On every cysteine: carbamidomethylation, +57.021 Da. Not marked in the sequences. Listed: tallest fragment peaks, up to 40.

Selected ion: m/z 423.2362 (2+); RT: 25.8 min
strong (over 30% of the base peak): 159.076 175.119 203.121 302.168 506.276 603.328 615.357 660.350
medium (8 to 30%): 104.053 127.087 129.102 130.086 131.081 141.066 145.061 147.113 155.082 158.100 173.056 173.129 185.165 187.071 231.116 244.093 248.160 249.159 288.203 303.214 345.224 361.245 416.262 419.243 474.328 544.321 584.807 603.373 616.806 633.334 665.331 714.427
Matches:
1. MVAQALGR (very high, 99%)
Monoisotopic mass: 844.4589 Da
Precursor mass error: -1.3 ppm
Explained intensity: 32%
Bond coverage: 6 of 7
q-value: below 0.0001
Neutral mass: 844.458 Da
Order taken from the database: L6-G7
Fragment annotation: 175.119 [y1], 345.224 [y3], 416.262 [y4], 544.321 [y5], 615.357 [y6], 714.427 [y7], 231.116 [b2], 203.121 [a2], 104.053 [imm(M)]
Another precursor seems to contribute: DAGPSMIR [z=2] - 187.071 [b2], 244.093 [b3], 288.203 [y2], 419.243 [y3], 506.276 [y4], 603.328 [y5], 660.350 [y6]

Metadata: Conditions of this sample: organism: Arabidopsis thaliana; strain: Col-0; material: purified chloroplasts from rosette leaves; time: about 9 weeks after sowing; medium: potting mix, short day (10 h light); extract: PreOmics iST lysis, S-trap tryptic digest. Digestion of the proteins employed trypsin. The instrument was Q Exactive HF, and the fragmentation method was HCD.